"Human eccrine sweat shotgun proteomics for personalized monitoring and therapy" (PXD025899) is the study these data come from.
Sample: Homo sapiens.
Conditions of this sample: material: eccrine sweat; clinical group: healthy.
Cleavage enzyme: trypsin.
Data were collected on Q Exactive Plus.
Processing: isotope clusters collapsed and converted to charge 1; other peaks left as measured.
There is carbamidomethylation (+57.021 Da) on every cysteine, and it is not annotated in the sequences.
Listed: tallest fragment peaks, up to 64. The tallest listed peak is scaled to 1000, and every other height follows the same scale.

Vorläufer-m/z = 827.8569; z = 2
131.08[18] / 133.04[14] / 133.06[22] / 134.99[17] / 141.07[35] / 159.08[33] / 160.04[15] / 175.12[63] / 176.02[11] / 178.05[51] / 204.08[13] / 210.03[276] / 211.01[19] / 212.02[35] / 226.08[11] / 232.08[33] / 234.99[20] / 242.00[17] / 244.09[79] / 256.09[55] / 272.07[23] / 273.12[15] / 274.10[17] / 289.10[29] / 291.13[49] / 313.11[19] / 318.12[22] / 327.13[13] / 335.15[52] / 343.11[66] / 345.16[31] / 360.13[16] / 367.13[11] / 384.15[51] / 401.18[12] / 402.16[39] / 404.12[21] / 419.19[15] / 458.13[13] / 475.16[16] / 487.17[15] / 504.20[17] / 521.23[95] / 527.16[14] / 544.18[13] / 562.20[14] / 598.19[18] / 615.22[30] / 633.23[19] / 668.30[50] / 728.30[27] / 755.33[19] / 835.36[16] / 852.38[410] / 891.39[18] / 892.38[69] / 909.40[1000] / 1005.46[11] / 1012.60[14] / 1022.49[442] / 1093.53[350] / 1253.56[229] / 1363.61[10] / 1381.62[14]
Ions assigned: [(131.08, "a2"), (133.04, "imm C(cam)"), (141.07, "b2-H2O"), (159.08, "b2"), (175.12, "y1"), (204.08, "int. CA-CO"), (232.08, "int. CA"), (244.09, "int. DQ"), (256.09, "b3-H2O"), (274.10, "b3"), (289.10, "int. QC"), (318.12, "y2-NH3"), (335.15, "y2"), (360.13, "int. QCA"), (384.15, "b4-H2O"), (402.16, "b4"), (404.12, "int. DQC"), (475.16, "int. DQCA"), (504.20, "y3-NH3"), (521.23, "y3"), (544.18, "b5-H2O"), (562.20, "b5"), (615.22, "b6-H2O"), (633.23, "b6"), (668.30, "y4"), (728.30, "b7-H2O"), (755.33, "y5"), (835.36, "y6-NH3"), (852.38, "y6"), (891.39, "y7-H2O"), (892.38, "y7-NH3"), (909.40, "y7"), (1005.46, "y8-NH3"), (1022.49, "y8"), (1093.53, "y9"), (1253.56, "y10"), (1363.61, "y11-H2O"), (1381.62, "y11")]
Possible identities:
- GTDQCALGPSFWCR 99%
Mods: only the fixed ones
Matched intensity: 81%
Species: Homo sapiens
Observed mass: 1653.699 Da
Specificity: one end was not made by the enzyme
Order not shown by the fragments: G1-T2